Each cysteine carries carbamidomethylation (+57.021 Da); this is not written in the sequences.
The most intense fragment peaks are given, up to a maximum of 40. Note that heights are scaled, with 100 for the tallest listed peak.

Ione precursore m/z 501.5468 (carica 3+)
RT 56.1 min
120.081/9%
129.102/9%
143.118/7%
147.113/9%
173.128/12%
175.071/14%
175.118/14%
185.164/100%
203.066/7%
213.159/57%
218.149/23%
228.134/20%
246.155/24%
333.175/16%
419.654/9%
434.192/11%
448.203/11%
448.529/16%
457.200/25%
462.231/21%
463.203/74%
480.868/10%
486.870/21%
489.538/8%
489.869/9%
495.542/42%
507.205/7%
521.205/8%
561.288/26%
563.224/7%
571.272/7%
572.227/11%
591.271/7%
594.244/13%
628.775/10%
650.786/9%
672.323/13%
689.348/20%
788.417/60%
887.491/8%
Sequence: DSLENTLTESEAR and a calcium ion in place of two protons (+37.947 Da), position not fixed by the fragments
Conf.: medium
Fragment assignments:
120.081/9% [unknown]
129.102/9% [unknown]
143.118/7% [unknown]
147.113/9% [unknown]
173.128/12% [unknown]
175.071/14% [a(2)]
175.118/14% [y(1)]
185.164/100% [unknown]
203.066/7% [b(2)]
213.159/57% [unknown]
218.149/23% [unknown]
228.134/20% [unknown]
246.155/24% [y(2)]
333.175/16% [unknown]
419.654/9% [unknown]
434.192/11% [y(11) 3+]
448.203/11% [unknown]
448.529/16% [unknown]
457.200/25% [unknown]
462.231/21% [y(4)]
463.203/74% [y(12) 3+]
480.868/10% [unknown]
486.870/21% [unknown]
489.538/8% [unknown]
489.869/9% [unknown]
495.542/42% [prec-H2O 3+]
507.205/7% [unknown]
521.205/8% [unknown]
561.288/26% [unknown]
563.224/7% [unknown]
571.272/7% [unknown]
572.227/11% [unknown]
591.271/7% [y(5)]
594.244/13% [y(10) 2+]
628.775/10% [unknown]
650.786/9% [y(11) 2+]
672.323/13% [unknown]
689.348/20% [unknown]
788.417/60% [unknown]
887.491/8% [unknown]

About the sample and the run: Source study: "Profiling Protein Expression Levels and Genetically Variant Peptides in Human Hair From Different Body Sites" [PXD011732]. The biological source of the sample is Homo sapiens. The sample was digested using trypsin. Which instrument and fragmentation? Q Exactive and HCD.